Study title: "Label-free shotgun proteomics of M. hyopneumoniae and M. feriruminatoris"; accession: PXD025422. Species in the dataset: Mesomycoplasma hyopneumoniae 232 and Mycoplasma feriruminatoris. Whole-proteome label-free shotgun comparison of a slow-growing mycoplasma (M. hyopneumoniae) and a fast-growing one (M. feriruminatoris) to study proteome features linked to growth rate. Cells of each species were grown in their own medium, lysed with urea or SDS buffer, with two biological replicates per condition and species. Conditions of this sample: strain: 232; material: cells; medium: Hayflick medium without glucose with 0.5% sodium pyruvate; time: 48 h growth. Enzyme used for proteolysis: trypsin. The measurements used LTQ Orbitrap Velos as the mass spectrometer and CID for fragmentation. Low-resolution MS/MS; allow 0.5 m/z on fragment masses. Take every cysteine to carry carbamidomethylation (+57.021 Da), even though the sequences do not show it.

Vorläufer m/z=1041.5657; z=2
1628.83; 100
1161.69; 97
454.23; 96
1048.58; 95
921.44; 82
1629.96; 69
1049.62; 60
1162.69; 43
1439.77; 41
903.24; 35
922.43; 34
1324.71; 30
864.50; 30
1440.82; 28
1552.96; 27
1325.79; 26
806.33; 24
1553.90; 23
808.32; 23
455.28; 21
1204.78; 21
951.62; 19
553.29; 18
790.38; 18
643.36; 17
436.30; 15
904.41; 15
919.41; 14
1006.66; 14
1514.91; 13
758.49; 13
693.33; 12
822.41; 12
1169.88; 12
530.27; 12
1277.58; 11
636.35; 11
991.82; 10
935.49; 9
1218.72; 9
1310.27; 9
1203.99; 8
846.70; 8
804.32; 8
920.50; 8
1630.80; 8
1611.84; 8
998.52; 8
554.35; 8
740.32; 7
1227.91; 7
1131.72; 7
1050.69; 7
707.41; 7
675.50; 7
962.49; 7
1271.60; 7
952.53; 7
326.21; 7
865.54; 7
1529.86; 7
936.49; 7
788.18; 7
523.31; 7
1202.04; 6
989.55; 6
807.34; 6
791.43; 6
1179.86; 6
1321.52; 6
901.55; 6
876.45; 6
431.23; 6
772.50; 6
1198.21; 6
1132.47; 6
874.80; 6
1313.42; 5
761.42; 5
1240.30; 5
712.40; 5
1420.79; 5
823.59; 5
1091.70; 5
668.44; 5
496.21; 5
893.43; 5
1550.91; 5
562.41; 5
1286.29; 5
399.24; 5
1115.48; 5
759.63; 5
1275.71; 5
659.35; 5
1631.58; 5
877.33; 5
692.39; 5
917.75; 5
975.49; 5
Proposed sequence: MIDAVIDYLPSPVDVPPIK - 99%
Formula: C97H156N20O28S | Intensity explained: 67% | Source protein: Elongation factor G (fusA, Q601W8) | Protein positions: 270-288 | Measured neutral mass: 2081.117 Da
Interpreted peaks:
ion	m/z
y4	454.23
y5 +V	553.29
y6 +D	668.44
y8 +PV	864.50
y9 +S	951.62
y10 +P	1048.58
y11 +L	1161.69
y12 +Y	1324.71
y13 +D	1439.77
y14 +I	1552.96
y17(2+) +DAV	919.41
b4	431.23
b5 +V	530.27
b6 +I	643.36
b7 +D	758.49
b8 +Y	921.44
b10 +LP	1131.72
b11 +S	1218.72
b14 +PVD	1529.86
b15 +V	1628.83
y4-18	436.30
b7-18	740.32
a8	893.43
y4+i	455.28
y5+i	554.35
b7+i	759.63
y8+i	865.54
b8+i	922.43
y9+i	952.53
y10+i	1049.62
y11+i	1162.69
y12+i	1325.79
y13+i	1440.82
y14+i	1553.90
b15+i	1629.96